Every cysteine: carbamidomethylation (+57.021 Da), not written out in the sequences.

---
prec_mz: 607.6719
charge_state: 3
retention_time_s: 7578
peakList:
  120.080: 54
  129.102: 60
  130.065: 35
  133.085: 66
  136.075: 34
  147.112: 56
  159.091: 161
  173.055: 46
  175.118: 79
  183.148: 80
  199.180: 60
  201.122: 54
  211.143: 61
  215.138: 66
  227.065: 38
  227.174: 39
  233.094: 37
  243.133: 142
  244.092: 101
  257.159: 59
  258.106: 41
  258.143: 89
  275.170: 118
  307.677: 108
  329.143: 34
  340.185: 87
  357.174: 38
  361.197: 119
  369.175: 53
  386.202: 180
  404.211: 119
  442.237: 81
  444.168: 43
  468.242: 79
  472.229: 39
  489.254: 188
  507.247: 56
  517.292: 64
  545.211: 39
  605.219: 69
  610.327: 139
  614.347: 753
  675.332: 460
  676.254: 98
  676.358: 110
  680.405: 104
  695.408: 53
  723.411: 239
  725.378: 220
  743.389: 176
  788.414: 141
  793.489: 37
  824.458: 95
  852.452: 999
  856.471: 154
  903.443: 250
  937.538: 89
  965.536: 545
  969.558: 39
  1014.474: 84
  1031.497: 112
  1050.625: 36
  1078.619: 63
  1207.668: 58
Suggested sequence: [Carbamyl]-EIRPALELLEPIEQK, 99%
Modifications: carbamylation on the N-terminus
Molecular formula: C81H137N21O26
Monoisotopic mass: 1820.0044 Da
Precursor mass error: -5.8 ppm
Species: Homo sapiens
Precursor neutral mass: 1819.994 Da
Ions assigned:
| m/z | ion |
|---|---|
| 129.10 | y1-H2O |
| 147.11 | y1 |
| 173.06 | b1 |
| 183.15 | internal PI-CO |
| 199.18 | internal LL-CO |
| 211.14 | internal PI |
| 215.14 | internal LE-CO |
| 227.17 | internal LL |
| 243.13 | internal LE |
| 257.16 | y2-H2O |
| 258.11 | internal EQ |
| 258.14 | a2 |
| 275.17 | y2 |
| 307.68 | y5++ |
| 340.19 | internal LEP |
| 386.20 | y3-H2O |
| 404.21 | y3 |
| 442.24 | b3 |
| 468.24 | internal PIEQ |
| 517.29 | y4 |
| 610.33 | b5 |
| 614.35 | y5 |
| 723.41 | b6 |
| 725.38 | y6-H2O |
| 743.39 | y6 |
| 824.46 | a7 |
| 852.45 | b7 |
| 856.47 | y7 |
| 937.54 | a8 |
| 965.54 | b8 |
| 969.56 | y8 |
| 1050.63 | a9 |
| 1078.62 | b9 |
| 1207.67 | b10 |
Another precursor seems to contribute: MTDQEAIQDLWQWR (3+), giving y1 175.12, b2 233.09, y2 361.20, y3 489.25, b5 605.22, y4 675.33, b6 676.25, y5 788.41, y6 903.44, y7 1031.50

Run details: Derived from Homo sapiens. Conditions of this sample: run type: fraction series; strain: HEK293; material: cells; dose: 1 mg peptide; fraction: 01. The sample was digested using trypsin. Fragmentation used: HCD.